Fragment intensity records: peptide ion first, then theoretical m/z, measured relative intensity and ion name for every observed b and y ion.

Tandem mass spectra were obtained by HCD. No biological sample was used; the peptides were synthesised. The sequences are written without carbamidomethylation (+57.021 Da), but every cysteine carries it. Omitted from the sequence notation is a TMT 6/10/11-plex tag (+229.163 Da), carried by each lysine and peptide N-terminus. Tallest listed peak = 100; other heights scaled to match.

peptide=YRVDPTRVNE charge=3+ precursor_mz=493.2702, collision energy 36
148.060 1 y1
262.103 1 y2
275.171 12 b2^2
324.705 2 b3^2
382.219 100 b4^2
393.234 3 b1
481.269 2 b6^2
517.273 1 y4
618.321 2 y5
715.373 75 y6
763.430 2 b4
830.400 2 y7
929.469 1 y8

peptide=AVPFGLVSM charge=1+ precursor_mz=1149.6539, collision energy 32
237.090 2 y2
301.207 50 b1
400.276 100 b2
497.328 4 b3
644.397 16 b4
701.418 26 b5
750.385 23 y7
814.502 44 b6
849.454 5 y8
913.571 30 b7
1000.603 11 b8

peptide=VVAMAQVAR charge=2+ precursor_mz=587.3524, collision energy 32
175.119 61 y1
246.156 5 y2
329.239 63 b1
345.224 5 y3
428.307 26 b2
499.344 25 b3
544.320 10 y5
630.385 35 b4
675.361 15 y6
701.422 31 b5
746.398 42 y7
829.480 53 b6
845.466 100 y8
928.549 25 b7
999.586 26 b8

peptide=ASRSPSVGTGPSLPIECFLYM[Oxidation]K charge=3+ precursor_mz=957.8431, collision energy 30
301.207 3 b1
316.190 2 b4^2
343.691 2 y3^2
376.276 23 y1
408.232 2 b6^2
457.766 3 b7^2
486.277 2 b8^2
523.311 16 y2
536.801 5 b9^2
544.340 2 b3
553.782 2 y6^2
565.312 11 b10^2
613.838 5 b11^2
631.372 3 b4
657.354 60 b12^2
686.374 31 y3
713.896 100 b13^2
723.372 23 y9^2
762.423 11 b14^2
779.914 3 y10^2
799.459 16 y4
818.965 23 b15^2
871.957 3 y12^2
883.486 29 b16^2
900.467 3 y13^2
914.526 6 b7
946.527 11 y5
963.501 19 b17^2
971.547 3 b8
1037.035 23 b18^2
1072.595 6 b9
1093.578 24 b19^2
1106.558 15 y6
1129.616 10 b10
1175.109 8 b20^2
1235.600 15 y7
1248.627 3 b21^2
1313.701 6 b12
1348.684 5 y8
1426.785 26 b13
1445.737 32 y9
1636.922 2 b15
1765.965 2 b16

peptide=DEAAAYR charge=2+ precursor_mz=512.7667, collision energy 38
175.119 82 y1
338.182 6 y2
345.197 29 b1
409.219 5 y3
474.240 28 b2
480.257 9 y4
545.277 40 b3
551.294 29 y5
616.314 95 b4
680.336 51 y6
687.351 100 b5
850.414 19 b6

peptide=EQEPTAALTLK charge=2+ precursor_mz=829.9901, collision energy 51
359.213 100 b1
376.276 19 y1
487.271 51 b2
489.360 8 y2
590.407 5 y3
616.314 34 b3
703.492 2 y4
713.367 7 b4
814.414 9 b5
885.452 6 b6
956.489 2 b7

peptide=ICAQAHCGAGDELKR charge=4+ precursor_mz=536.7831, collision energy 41
175.119 40 y1
323.234 12 y3^2
343.254 27 b1
387.755 51 y4^2
445.269 6 y5^2
455.742 6 b6^2
457.905 10 y10^3
473.780 6 y6^2
503.285 53 b2
509.298 6 y7^2
535.757 5 b7^2
537.809 67 y8^2
564.268 8 b8^2
574.322 47 b3
599.787 3 b9^2
617.824 100 y9^2
657.338 5 b14^3
685.811 7 b11^2
686.354 22 y10^2
702.381 83 b4
721.872 10 y11^2
750.332 3 b12^2
773.418 61 b5
821.420 3 y13^2
910.477 3 b6
946.552 3 y6
1074.610 8 y8
1234.641 5 y9

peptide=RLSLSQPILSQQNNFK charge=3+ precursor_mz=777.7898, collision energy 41
193.639 2 b1^2
293.697 5 b3^2
350.239 3 b4^2
376.276 62 y1
386.271 16 b1
393.755 13 b5^2
457.785 100 b6^2
499.355 2 b2
506.311 70 b7^2
523.344 35 y2
562.853 31 b8^2
586.387 4 b3
604.335 1 y8^2
619.395 8 b9^2
637.387 22 y3
662.911 3 b10^2
699.471 5 b4
726.940 1 b11^2
751.430 23 y4
786.503 19 b5
879.489 12 y5
914.562 46 b6
1007.547 3 y6
1011.615 3 b7
1094.579 7 y7
1124.699 6 b8
1207.663 3 y8
1237.783 2 b9
1324.815 1 b10
1452.874 1 b11

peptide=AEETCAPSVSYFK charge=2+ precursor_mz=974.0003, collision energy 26
301.207 18 b1
376.276 43 y1
430.250 26 b2
523.344 26 y2
559.292 39 b3
660.340 25 b4
686.407 18 y3
773.440 42 y4
820.371 39 b5
872.508 8 y5
891.408 86 b6
1056.593 100 y7
1075.493 11 b8
1127.630 28 y8
1174.561 26 b9
1261.593 13 b10
1287.661 19 y9
1388.708 28 y10
1424.656 11 b11
1517.751 15 y11
1571.725 14 b12
1646.793 10 y12

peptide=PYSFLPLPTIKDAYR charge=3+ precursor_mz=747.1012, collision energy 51
175.119 55 y1
327.223 3 b1
338.182 7 y2
409.219 60 y3
490.286 49 b2
524.246 5 y4
548.322 2 y7^2
577.318 100 b3
596.848 1 y8^2
724.387 48 b4
758.458 1 y11^2
837.471 13 b5
881.504 1 y5
934.524 1 b6
994.588 3 y6
1192.689 3 y8

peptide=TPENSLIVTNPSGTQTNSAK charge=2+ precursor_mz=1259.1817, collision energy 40
331.218 100 b1
376.276 67 y1
447.313 32 y2
534.345 36 y3
557.313 28 b3
648.388 34 y4
671.356 30 b4
749.435 34 y5
758.388 54 b5
871.472 89 b6
877.494 16 y6
978.542 10 y7
984.556 76 b7
1035.563 21 y8
1083.625 35 b8
1122.595 9 y9
1184.672 13 b9
1219.648 76 y10
1298.715 17 b10
1333.691 17 y11
1434.739 20 y12
1533.807 12 y13
1646.891 4 y14

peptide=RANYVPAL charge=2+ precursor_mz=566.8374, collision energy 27
132.102 3 y1
203.139 4 y2
300.192 100 y3
367.711 13 b4^2
386.271 2 b1
399.260 4 y4
417.245 80 b5^2
465.772 33 b6^2
501.290 58 b7^2
571.351 2 b3
734.415 7 b4
833.483 66 b5
1001.573 2 b7